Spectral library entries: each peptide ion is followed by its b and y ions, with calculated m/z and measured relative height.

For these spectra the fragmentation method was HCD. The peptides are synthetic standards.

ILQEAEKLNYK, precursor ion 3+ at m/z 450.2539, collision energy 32
147.113   100 <y1>
618.335   85 <y10^2>
994.520   76 <y8>
865.478   66 <y7>
310.176   61 <y2>
537.303   59 <y4>
424.219   49 <y3>
665.398   46 <y5>
561.793   44 <y9^2>
227.175   34 <b2>
794.441   29 <y6>
433.243   24 <y7^2>
497.764   17 <y8^2>
812.451   7 <b7>
355.234   5 <b3>
397.724   5 <y6^2>
601.824   5 <b10^2>
1122.579   5 <y9>

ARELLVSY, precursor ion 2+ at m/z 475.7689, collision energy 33
583.356   100 <b5>
182.081   99 <y1>
682.425   90 <b6>
269.113   81 <y2>
769.457   30 <b7>
470.272   23 <b4>
357.188   6 <b3>
228.146   3 <b2>
385.232   2 <b7^2>

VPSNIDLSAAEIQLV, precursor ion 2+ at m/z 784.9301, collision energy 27
1097.547   100 <b11>
231.170   29 <y2>
968.505   25 <b10>
1210.631   19 <b12>
897.468   17 <b9>
359.229   12 <y3>
1338.690   12 <b13>
739.398   10 <b7>
118.086   6 <y1>
626.314   5 <b6>
511.287   4 <b5>
826.430   4 <b8>
197.128   3 <b2>
472.313   3 <y4>

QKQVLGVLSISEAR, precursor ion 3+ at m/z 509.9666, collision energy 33
662.347   100 <y6>
462.231   68 <y4>
575.315   42 <y5>
775.431   38 <y7>
246.156   24 <y2>
753.462   15 <b7>
654.393   11 <b6>
931.521   9 <y9>
175.119   8 <y1>
375.199   8 <y3>
377.235   4 <b7^2>
288.161   3 <y5^2>
484.288   3 <b4>
257.161   2 <b2>
385.219   2 <b3>
874.499   2 <y8>
327.700   1 <b6^2>

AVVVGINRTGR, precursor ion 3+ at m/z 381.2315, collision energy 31
486.291   100 <y9^2>
436.757   54 <y8^2>
387.222   34 <y7^2>
171.113   18 <b2>
175.119   12 <y1>
535.825   4 <y10^2>
270.181   3 <b3>
773.438   3 <y7>
333.188   2 <y3>
358.712   2 <y6^2>
603.332   1 <y5>
716.416   1 <y6>

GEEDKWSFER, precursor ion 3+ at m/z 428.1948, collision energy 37
538.262   100 <y4>
724.341   75 <y5>
175.119   65 <y1>
226.119   36 <y3^2>
451.230   33 <y3>
304.162   22 <y2>
187.071   21 <b2>
852.436   5 <y6>
426.722   4 <y6^2>

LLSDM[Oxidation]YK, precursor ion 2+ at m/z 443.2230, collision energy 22
659.271   100 <y5>
227.175   25 <b2>
772.355   18 <y6>
386.681   3 <y6^2>
572.238   3 <y4>
457.212   2 <y3>

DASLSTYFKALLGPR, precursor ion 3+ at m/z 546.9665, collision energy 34
626.856   100 <y11^2>
726.914   100 <y13^2>
187.071   58 <b2>
683.398   37 <y12^2>
626.398   34 <y6>
329.193   30 <y3>
442.277   27 <y4>
274.103   25 <b3>
583.340   25 <y10^2>
754.493   19 <y7>
532.816   18 <y9^2>
901.562   18 <y8>
555.361   15 <y5>
451.285   8 <y8^2>
175.119   7 <y1>
377.750   7 <y7^2>
1064.625   7 <y9>
272.172   4 <y2>
1165.673   3 <y10>
1252.705   3 <y11>
387.187   1 <b4>
762.433   1 <y14^2>
1084.531   1 <b10>

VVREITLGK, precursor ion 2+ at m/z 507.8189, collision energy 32
204.134   100 <y2>
811.504   53 <b7>
698.420   50 <b6>
868.525   48 <b8>
147.113   46 <y1>
317.218   21 <y3>
597.372   15 <b5>
418.266   10 <y4>
484.288   9 <b4>
816.494   6 <y7>
199.144   5 <b2>
349.713   5 <b6^2>
355.245   5 <b3>
458.285   4 <y8^2>
660.393   3 <y6>
408.751   2 <y7^2>
531.350   2 <y5>
915.562   2 <y8>

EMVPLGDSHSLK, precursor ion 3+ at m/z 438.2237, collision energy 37
743.368   100 <y7>
856.452   60 <y8>
571.320   39 <y5>
261.090   35 <b2>
347.229   25 <y3>
147.113   23 <y1>
477.256   20 <y9^2>
484.288   14 <y4>
372.188   11 <y7^2>
686.347   10 <y6>
428.730   9 <y8^2>
260.197   8 <y2>
286.164   5 <y5^2>
953.505   4 <y9>
242.648   3 <y4^2>
343.677   3 <y6^2>
360.159   2 <b3>

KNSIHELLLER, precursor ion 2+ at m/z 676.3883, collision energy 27
612.341   100 <y10^2>
909.515   93 <y7>
1109.631   40 <y9>
772.456   35 <y6>
175.119   32 <y1>
643.414   26 <y5>
1223.674   26 <y10>
580.320   22 <b5>
455.261   17 <y7^2>
530.330   16 <y4>
1177.658   15 <b10>
443.261   14 <b4>
1022.599   14 <y8>
709.363   12 <b6>
243.145   11 <b2>
417.246   11 <y3>
304.162   8 <y2>
330.177   7 <b3>
822.447   7 <b7>
935.531   7 <b8>
1048.615   6 <b9>
511.803   4 <y8^2>

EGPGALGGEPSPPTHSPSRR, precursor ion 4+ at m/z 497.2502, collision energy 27
609.821   100 <y11^2>
517.778   50 <y9^2>
406.883   48 <y11^3>
345.521   26 <y9^3>
561.294   14 <y10^2>
469.252   10 <y8^2>
731.363   9 <y14^2>
768.352   8 <b9>
582.288   6 <b7>
187.071   5 <b2>
412.183   5 <b5>
525.267   5 <b6>
639.310   5 <b8>
525.606   3 <y15^3>
702.853   3 <y13^2>
175.119   2 <y1>
487.911   2 <y14^3>
600.643   2 <y18^3>
787.905   2 <y15^2>
823.424   2 <y16^2>
674.342   1 <y12^2>